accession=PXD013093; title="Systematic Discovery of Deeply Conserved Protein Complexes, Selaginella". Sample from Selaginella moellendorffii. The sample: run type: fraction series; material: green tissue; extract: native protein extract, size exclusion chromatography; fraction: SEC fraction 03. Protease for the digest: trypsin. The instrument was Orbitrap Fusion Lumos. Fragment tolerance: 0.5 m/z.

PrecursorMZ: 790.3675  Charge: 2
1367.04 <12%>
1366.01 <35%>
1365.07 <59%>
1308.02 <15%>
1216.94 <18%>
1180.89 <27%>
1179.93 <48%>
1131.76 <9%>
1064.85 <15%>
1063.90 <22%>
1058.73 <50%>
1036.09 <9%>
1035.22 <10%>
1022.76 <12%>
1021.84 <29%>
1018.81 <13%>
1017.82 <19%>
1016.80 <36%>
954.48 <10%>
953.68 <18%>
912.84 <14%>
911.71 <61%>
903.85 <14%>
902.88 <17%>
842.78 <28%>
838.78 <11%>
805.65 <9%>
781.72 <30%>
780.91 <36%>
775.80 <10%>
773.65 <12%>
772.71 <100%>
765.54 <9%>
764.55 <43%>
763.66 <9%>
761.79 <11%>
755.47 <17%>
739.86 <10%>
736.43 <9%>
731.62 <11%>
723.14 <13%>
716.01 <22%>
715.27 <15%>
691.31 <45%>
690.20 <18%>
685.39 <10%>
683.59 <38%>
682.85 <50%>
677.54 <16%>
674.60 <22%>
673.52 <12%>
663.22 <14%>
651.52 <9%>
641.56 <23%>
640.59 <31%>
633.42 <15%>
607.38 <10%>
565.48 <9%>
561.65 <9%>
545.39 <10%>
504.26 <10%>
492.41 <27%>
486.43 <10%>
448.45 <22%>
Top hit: ESFGTFFSEAASATK (very likely, 90%)
Mods: none
Molecular formula: C71H102N16O25
Monoisotopic mass: 1578.7202 Da
Matched intensity: 19%
Source protein: Tubulin alpha chain (SELMODRAFT_150151, D8RUY0)
Taxon: Selaginella moellendorffii
Precursor neutral mass: 1578.720 Da
Annotated peaks:
b5-H2O: 504.26
b6-H2O: 651.52
y7: 677.54
y8: 764.55
y8 isotope: 765.54
prec-H2O++: 780.91
y9: 911.71
y9 isotope: 912.84
y10: 1058.73
y12: 1216.94